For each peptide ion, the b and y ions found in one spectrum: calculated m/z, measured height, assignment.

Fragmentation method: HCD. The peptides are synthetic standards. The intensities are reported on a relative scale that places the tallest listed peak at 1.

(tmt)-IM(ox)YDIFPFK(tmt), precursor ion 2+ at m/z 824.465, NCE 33
343.254 ... 0.52 (b1)
376.276 ... 0.33 (y1)
490.290 ... 0.12 (b2)
523.344 ... 0.05 (y2)
620.397 ... 1.00 (y3)
653.353 ... 0.05 (b3)
767.465 ... 0.38 (y4)
768.380 ... 0.24 (b4)
880.549 ... 0.25 (y5)
881.464 ... 0.12 (b5)
995.576 ... 0.08 (y6)
1028.532 ... 0.14 (b6)
1158.640 ... 0.08 (y7)
1272.654 ... 0.02 (b8)
1305.675 ... 0.04 (y8)

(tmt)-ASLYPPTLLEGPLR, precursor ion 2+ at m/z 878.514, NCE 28
175.119 ... 0.07 (y1)
301.207 ... 0.22 (b1)
385.256 ... 0.02 (y3)
388.239 ... 0.18 (b2)
442.277 ... 0.44 (y4)
501.323 ... 0.45 (b3)
546.824 ... 0.07 (y10++)
571.320 ... 0.02 (y5)
664.387 ... 1.00 (b4)
684.404 ... 0.02 (y6)
761.440 ... 0.03 (b5)
959.540 ... 0.02 (b7)
995.588 ... 0.06 (y9)
1072.624 ... 0.02 (b8)
1092.641 ... 0.68 (y10)
1185.708 ... 0.03 (b9)
1255.704 ... 0.15 (y11)
1314.751 ... 0.10 (b10)
1368.789 ... 0.04 (y12)
1371.772 ... 0.02 (b11)
1455.821 ... 0.08 (y13)

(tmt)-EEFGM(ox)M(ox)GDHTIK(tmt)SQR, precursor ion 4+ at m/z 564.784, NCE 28
175.119 ... 0.33 (y1)
303.178 ... 0.04 (y2)
359.213 ... 0.14 (b1)
366.891 ... 0.20 (y7+++)
374.237 ... 0.12 (y4++)
390.210 ... 0.07 (y3)
405.233 ... 0.06 (y8+++)
424.240 ... 0.10 (y9+++)
430.779 ... 0.27 (y5++)
473.252 ... 0.17 (y10+++)
481.303 ... 0.56 (y6++)
488.255 ... 0.76 (b2)
549.833 ... 0.82 (y7++)
607.346 ... 0.33 (y8++)
635.324 ... 0.30 (b3)
635.857 ... 0.73 (y9++)
651.987 ... 0.05 (b13+++)
692.345 ... 1.00 (b4)
709.375 ... 0.14 (y10++)
839.381 ... 0.17 (b5)
860.552 ... 0.04 (y5)
961.599 ... 0.02 (y6)

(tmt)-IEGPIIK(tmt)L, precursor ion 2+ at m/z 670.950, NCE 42
343.254 ... 0.87 (b1)
472.297 ... 1.00 (b2)
489.360 ... 0.84 (y2)
529.318 ... 0.49 (b3)
602.444 ... 0.54 (y3)
605.402 ... 0.18 (b7++)
626.371 ... 0.18 (b4)
715.528 ... 0.06 (y4)
739.455 ... 0.62 (b5)
812.581 ... 0.23 (y5)
852.539 ... 0.33 (b6)
869.602 ... 0.46 (y6)
998.645 ... 0.29 (y7)

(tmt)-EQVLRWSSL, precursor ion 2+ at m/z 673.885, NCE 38
132.102 ... 0.18 (y1)
219.134 ... 0.42 (y2)
306.166 ... 0.08 (y3)
359.213 ... 0.67 (b1)
428.266 ... 1.00 (b5++)
487.271 ... 0.62 (b2)
492.245 ... 0.05 (y4)
521.306 ... 0.10 (b6++)
564.822 ... 0.23 (b7++)
586.340 ... 0.90 (b3)
608.338 ... 0.32 (b8++)
648.346 ... 0.13 (y5)
699.424 ... 0.42 (b4)
761.430 ... 0.14 (y6)
855.525 ... 0.03 (b5)
860.499 ... 0.11 (y7)
988.557 ... 0.28 (y8)